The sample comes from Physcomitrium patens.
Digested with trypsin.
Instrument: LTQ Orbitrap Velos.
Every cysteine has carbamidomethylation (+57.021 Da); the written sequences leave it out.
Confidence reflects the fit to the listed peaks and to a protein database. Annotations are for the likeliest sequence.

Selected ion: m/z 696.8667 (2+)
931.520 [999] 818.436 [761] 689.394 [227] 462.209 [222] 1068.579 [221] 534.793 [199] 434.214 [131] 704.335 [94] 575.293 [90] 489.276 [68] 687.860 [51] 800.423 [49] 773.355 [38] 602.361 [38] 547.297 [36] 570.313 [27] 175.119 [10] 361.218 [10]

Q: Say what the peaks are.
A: 175.119 y1, 361.218 y3, 434.214 a5, 462.209 b5, 489.276 y5, 534.793 y10^2+, 547.297 a6, 570.313 y11^2+, 575.293 b6, 602.361 y6, 687.860 precursor-18^2+, 689.394 y7, 704.335 b7, 773.355 b8-18, 800.423 y8-18, 818.436 y8, 931.520 y9, 1068.579 y10

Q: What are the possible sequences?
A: [Gln->pyro-Glu]-QAAAHLESLGASVR
Probability: 0.99